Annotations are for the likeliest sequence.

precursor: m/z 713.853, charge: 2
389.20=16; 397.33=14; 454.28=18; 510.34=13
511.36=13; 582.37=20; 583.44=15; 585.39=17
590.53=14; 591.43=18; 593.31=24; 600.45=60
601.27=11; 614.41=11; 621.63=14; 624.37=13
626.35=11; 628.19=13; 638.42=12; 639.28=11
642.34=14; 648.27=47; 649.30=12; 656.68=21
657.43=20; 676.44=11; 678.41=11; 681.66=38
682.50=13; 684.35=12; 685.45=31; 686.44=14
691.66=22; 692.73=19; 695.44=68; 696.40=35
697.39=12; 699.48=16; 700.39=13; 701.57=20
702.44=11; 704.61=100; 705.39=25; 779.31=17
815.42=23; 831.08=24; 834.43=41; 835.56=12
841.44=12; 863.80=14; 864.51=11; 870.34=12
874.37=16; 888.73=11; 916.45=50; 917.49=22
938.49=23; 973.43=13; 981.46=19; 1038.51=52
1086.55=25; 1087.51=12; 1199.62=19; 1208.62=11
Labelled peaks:
454.28: y5
591.43: y6
648.27: y7
834.43: y8
981.46: y9
1038.51: y10
1208.62: y12
389.20: b4
593.31: b6
779.31: b7
973.43: b9
704.61: prec-H2O^2
649.30: y7 13C
835.56: y8 13C
Peptide candidates:
#1 M(ox)AGLGFWGHPAGPL, probability 0.99
Mods: oxidation on M1 | Elemental formula: C67H95N17O16S | Calculated mass: 1425.6863 Da | Share of listed intensity explained: 29% | Backbone bonds with an ion: 7 of 13 | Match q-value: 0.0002 | Measured neutral mass: 1425.691 Da | Cleavage: one end was not made by the enzyme | Residues whose order the peaks leave open: M1-A2, G3-L4, P10-L14

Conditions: Recorded for this sample: run type: standard; material: synthetic tryptic peptide pool. Spectra were recorded on Orbitrap Fusion ETD using CID fragmentation. MS2 resolution: low (0.5 m/z tolerance). Source: synthetic peptides.